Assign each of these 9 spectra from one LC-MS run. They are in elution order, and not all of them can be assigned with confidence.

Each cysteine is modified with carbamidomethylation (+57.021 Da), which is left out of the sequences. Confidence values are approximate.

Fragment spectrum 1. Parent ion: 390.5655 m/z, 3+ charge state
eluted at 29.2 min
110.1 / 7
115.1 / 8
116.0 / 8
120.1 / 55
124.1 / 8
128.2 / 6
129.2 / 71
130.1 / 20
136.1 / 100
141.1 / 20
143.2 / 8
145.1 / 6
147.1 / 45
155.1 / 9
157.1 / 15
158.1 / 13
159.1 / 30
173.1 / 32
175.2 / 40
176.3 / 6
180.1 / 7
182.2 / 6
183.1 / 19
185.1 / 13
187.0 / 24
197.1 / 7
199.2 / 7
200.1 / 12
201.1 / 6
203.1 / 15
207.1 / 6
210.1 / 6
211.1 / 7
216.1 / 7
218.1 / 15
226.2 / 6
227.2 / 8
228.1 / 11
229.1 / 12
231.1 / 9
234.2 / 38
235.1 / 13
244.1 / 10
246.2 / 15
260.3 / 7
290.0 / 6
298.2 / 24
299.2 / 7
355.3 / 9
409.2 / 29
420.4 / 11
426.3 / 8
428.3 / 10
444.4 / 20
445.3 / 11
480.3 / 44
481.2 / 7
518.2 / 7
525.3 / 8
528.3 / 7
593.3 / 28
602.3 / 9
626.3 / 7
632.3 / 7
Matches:
  SIKPEAVQVAK | 0.99
Mods: none
Share of listed intensity explained: 24%
Cleavages seen: 4 of 10
Source protein: Protein kinase domain-containing protein (AB1Y20_014425, A0AB34IH55)
Species: Prymnesium parvum
Peak annotations: 129.2 y1-H2O, 147.1 y1, 173.1 a2, 183.1 b2-H2O, 200.1 y2-H2O, 218.1 y2, 409.2 b4-NH3, 426.3 b4, 428.3 y4-NH3, 626.3 b6

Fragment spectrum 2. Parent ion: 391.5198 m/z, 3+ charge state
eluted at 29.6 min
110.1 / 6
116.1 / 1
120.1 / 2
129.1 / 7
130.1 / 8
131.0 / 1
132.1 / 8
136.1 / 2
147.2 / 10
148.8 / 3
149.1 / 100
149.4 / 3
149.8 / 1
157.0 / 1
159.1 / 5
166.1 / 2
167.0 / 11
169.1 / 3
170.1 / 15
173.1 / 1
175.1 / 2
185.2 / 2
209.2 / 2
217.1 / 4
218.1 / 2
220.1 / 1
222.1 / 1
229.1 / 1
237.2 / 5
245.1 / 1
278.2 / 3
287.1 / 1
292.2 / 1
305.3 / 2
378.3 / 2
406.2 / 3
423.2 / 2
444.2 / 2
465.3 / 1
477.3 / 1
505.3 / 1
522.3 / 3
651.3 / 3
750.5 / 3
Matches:
  WVHVEGCSAK | 0.90
Mods: only the fixed ones
Share of listed intensity explained: 15%
Cleavages seen: 3 of 9
Source protein: ADP-ribosylation factor-like protein 3 (AB1Y20_022692, A0AB34JJJ3)
Species: Prymnesium parvum
Peak annotations: 110.1 immonium H, 129.1 y1-H2O, 130.1 y1-NH3, 147.2 y1, 305.3 y3, 750.5 y7

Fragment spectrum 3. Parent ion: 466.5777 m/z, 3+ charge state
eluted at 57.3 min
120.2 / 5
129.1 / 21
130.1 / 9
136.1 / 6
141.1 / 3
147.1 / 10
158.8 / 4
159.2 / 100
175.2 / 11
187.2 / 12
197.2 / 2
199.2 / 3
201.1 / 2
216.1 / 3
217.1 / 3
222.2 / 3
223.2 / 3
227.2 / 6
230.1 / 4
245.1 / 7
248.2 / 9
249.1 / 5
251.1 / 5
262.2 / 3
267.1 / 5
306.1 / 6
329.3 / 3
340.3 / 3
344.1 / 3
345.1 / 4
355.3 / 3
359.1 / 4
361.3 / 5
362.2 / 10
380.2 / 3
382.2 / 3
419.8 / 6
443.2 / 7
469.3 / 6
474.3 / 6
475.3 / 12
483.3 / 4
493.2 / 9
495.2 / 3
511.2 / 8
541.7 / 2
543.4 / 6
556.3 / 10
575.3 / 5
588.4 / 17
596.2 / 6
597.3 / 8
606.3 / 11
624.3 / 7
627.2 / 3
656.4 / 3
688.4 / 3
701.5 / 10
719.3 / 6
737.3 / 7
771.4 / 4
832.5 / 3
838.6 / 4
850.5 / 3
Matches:
  SVEDEHLLLNTK | 0.99
Mods: none
Share of listed intensity explained: 49%
Cleavages seen: 8 of 11
Source protein: Uncharacterized protein (AB1Y20_009519, A0AB34K4G8)
Species: Prymnesium parvum
Peak annotations: 129.1 y1-H2O, 147.1 y1, 159.2 a2, 187.2 b2, 248.2 y2, 362.2 y3, 419.8 y7^2, 475.3 y4, 588.4 y5, 597.3 y10-H2O^2, 606.3 y10^2, 701.5 y6, 838.6 y7

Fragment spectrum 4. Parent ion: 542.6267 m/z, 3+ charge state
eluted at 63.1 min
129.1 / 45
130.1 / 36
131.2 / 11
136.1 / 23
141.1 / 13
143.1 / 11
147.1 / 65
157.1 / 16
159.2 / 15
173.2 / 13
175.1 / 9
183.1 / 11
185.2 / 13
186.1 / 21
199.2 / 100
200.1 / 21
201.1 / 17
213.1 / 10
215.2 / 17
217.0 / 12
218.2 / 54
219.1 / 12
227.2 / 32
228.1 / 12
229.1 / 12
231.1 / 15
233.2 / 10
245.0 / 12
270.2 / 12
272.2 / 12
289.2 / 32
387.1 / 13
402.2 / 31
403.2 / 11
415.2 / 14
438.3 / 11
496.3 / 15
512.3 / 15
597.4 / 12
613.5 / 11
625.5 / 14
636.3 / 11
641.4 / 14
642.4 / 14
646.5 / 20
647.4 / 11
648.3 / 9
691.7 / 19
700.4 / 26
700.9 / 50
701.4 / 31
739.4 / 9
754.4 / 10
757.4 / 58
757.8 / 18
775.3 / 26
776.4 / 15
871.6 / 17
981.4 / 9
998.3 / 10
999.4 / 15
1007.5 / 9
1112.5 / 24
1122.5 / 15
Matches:
  IIEREPLEEDLAAK | 0.99
Mods: none
Share of listed intensity explained: 46%
Cleavages seen: 11 of 13
Source protein: DNA/RNA-binding protein Alba-like domain-containing protein (AB1Y20_020796, A0AB34JZ72)
Species: Prymnesium parvum
Peak annotations: 129.1 y1-H2O, 147.1 y1, 199.2 a2, 218.2 y2, 227.2 b2, 289.2 y3, 402.2 y4, 403.2 y4 isotope, 512.3 b4, 636.3 y11^2, 641.4 b5, 646.5 y6, 647.4 y6 isotope, 700.9 y12^2, 757.4 y13^2, 775.3 y7, 776.4 y7 isotope

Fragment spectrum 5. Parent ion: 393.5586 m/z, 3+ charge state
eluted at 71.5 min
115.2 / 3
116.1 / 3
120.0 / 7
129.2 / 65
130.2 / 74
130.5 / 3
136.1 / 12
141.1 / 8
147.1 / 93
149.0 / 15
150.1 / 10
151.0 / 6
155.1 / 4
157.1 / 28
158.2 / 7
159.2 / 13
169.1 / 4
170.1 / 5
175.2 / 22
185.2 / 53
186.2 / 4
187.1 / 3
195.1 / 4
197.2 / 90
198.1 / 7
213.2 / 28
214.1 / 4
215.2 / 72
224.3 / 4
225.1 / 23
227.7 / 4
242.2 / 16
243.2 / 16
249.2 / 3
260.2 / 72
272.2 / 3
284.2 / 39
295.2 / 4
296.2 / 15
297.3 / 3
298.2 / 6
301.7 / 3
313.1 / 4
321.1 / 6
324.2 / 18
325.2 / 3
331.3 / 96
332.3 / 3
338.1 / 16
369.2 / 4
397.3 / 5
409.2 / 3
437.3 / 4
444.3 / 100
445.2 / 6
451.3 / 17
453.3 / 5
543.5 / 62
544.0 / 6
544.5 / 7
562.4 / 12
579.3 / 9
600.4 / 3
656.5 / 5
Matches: no peptide assigned

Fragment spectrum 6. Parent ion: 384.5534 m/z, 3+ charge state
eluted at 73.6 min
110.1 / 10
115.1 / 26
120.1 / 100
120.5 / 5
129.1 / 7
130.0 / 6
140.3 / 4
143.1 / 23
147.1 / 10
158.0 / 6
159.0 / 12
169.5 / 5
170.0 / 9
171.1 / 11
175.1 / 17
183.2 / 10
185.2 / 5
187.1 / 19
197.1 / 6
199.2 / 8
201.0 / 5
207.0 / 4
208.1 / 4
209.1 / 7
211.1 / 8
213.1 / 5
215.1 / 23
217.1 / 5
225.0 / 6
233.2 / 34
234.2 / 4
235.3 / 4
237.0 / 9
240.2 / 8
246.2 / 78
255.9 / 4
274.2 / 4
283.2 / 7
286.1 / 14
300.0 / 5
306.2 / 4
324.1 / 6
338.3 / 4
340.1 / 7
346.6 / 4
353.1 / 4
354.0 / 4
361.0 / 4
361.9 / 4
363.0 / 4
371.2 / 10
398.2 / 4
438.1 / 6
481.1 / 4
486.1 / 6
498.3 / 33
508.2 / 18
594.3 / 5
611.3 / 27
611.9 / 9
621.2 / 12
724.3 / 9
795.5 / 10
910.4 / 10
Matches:
  AAVDALLSHVR | 0.99
Mods: none
Share of listed intensity explained: 30%
Cleavages seen: 9 of 10
Source protein: Hemimethylated DNA-binding domain-containing protein (AB1Y20_008864, A0AB34IVS4)
Species: Prymnesium parvum
Peak annotations: 110.1 immonium H, 115.1 a2, 143.1 b2, 158.0 y1-NH3, 175.1 y1, 215.1 b5^2, 274.2 y2, 306.2 y5^2, 371.2 b8^2, 398.2 y7^2, 498.3 y4, 594.3 y5-NH3, 611.3 y5, 724.3 y6, 795.5 y7, 910.4 y8

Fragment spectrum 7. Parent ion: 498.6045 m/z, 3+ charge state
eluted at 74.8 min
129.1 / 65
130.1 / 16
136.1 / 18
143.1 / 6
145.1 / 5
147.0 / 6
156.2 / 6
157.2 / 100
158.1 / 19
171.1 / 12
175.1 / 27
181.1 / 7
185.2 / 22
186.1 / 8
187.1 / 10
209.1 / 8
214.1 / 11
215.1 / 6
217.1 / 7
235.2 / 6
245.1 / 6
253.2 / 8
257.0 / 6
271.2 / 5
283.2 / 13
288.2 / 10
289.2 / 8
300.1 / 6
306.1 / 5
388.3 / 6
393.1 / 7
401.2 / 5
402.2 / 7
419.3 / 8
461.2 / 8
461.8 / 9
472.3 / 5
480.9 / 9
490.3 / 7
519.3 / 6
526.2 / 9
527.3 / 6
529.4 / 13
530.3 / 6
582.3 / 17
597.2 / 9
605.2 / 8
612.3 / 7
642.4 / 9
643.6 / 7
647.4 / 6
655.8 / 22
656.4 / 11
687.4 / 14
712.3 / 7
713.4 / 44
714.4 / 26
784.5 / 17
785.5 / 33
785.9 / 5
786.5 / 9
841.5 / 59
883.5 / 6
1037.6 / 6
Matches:
  ALSGEDHAALQLLR | 0.99
Mods: none
Share of listed intensity explained: 37%
Cleavages seen: 9 of 13
Peak annotations: 157.2 a2 or y1-H2O, 175.1 y1, 185.2 b2, 271.2 y2-NH3, 288.2 y2, 401.2 y3, 461.8 y8^2, 529.4 y4, 530.3 y4 isotope, 642.4 y5, 655.8 y12^2, 713.4 y6, 714.4 y6 isotope, 784.5 y7

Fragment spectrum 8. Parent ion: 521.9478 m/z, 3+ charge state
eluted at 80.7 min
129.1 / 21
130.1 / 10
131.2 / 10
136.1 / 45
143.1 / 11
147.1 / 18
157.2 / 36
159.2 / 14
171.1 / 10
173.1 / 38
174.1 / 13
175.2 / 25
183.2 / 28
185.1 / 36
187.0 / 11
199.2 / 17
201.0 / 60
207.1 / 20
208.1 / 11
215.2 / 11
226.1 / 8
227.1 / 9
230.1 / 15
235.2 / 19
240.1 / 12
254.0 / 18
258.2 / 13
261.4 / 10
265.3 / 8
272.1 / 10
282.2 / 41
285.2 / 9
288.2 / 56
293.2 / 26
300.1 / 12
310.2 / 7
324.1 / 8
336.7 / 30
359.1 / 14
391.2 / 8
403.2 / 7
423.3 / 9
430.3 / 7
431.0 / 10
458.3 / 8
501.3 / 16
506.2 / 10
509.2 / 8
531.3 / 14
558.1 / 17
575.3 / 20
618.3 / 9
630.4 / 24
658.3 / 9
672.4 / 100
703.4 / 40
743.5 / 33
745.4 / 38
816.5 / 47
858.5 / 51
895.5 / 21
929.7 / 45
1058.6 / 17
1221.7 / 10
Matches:
  ISAAYEILGDKDLR | 0.99
Mods: none
Share of listed intensity explained: 37%
Cleavages seen: 12 of 13
Source protein: J domain-containing protein (AB1Y20_007407, A0AB34IV75)
Species: Prymnesium parvum
Peak annotations: 136.1 immonium Y, 157.2 y1-H2O, 173.1 a2, 175.2 y1, 183.2 b2-H2O, 201.0 b2, 272.1 b3, 288.2 y2, 324.1 y5^2, 403.2 y3, 506.2 b5, 531.3 y4, 703.4 y6, 816.5 y7, 929.7 y8, 1058.6 y9, 1221.7 y10

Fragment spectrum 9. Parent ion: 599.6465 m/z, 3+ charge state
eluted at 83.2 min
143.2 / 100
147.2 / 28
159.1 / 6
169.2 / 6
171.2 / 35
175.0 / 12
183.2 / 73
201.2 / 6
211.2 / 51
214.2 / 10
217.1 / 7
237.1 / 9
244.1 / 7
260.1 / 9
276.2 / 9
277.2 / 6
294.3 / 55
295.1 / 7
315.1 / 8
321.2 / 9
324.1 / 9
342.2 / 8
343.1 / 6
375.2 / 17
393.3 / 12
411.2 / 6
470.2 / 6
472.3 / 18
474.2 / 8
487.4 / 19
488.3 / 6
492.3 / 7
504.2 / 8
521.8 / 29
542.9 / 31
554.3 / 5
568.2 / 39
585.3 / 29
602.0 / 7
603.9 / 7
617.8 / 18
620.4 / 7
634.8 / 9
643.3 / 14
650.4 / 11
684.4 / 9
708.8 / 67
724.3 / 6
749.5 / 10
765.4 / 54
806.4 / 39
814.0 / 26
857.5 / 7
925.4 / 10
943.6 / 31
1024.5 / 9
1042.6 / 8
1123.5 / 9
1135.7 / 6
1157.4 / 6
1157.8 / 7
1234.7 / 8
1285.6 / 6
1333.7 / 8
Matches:
  AVPLMQDVHGEQVVFK | 0.99
Mods: none
Share of listed intensity explained: 54%
Cleavages seen: 14 of 15
Source protein: Pyruvate phosphate dikinase AMP/ATP-binding domain-containing protein (AB1Y20_016563, A0AB34IA73)
Species: Prymnesium parvum
Peak annotations: 143.2 a2, 147.2 y1, 171.2 b2, 276.2 y2-H2O, 294.3 y2, 375.2 y3-H2O or y6^2, 393.3 y3, 472.3 y8^2, 487.4 b9-H2O^2, 492.3 y4, 521.8 y9^2, 620.4 y5, 643.3 y11^2, 708.8 y12^2, 749.5 y6, 765.4 y13^2, 806.4 y7, 814.0 y14^2, 943.6 y8, 1042.6 y9, 1157.8 y10, 1285.6 y11

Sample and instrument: The sample material stems from Prymnesium parvum. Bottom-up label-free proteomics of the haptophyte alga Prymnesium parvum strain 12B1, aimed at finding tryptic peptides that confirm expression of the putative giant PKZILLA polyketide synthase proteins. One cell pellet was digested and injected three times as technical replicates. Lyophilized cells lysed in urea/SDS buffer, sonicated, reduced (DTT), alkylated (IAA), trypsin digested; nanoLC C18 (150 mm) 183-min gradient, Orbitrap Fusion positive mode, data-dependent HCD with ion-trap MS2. Peptides were produced with trypsin as the protease. Instrument: Orbitrap Fusion (fragmentation by HCD). The fragment scans are low resolution (about ±0.5 m/z).